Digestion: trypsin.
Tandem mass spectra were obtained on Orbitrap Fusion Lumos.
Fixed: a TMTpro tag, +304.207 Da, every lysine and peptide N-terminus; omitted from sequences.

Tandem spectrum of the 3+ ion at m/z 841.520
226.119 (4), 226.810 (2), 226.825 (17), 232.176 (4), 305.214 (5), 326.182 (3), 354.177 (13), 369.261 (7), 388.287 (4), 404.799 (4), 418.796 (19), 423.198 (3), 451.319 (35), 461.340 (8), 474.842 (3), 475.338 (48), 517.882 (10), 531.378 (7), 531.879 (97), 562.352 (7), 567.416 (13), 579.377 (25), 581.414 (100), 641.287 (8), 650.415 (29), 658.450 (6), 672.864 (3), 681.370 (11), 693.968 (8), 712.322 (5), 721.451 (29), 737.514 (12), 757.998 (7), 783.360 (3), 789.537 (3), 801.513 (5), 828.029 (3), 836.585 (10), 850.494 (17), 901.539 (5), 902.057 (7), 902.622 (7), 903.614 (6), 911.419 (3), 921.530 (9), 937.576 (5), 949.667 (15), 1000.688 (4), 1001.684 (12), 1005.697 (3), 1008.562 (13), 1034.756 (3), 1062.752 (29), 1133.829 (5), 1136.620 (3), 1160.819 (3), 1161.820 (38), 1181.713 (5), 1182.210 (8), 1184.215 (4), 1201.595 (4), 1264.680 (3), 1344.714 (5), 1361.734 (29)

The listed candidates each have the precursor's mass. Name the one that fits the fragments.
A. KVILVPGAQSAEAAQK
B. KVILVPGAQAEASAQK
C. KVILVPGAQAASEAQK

Candidate A: KVILVPGAQSAEAAQK. The b and y ion matches total 25 for A, 21 for B and 21 for C.

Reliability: 99%
Ion assignments:
ion	m/z
b5++	581.41
b4++	531.88
b3++	475.34
b5	1161.82
y1	451.32
y3	650.42
y11	1361.73
b4	1062.75
y4	721.45
y2	579.38
b2++	418.80
y5	850.49
b3	949.67
y7	1008.56
int. PGAQ	354.18
b1	737.51
y11++	681.37
b2	836.59
y6	921.53
b8++	693.97
b9++	758.00
b1++	369.26
y2-NH3	562.35
b7++	658.45
a5	1133.83
b10++	801.51
intact tag	305.21
y11-NH3	1344.71
int. PGA	226.12
b11-H2O++	828.03
y8	1136.62
a4	1034.76
y10	1264.68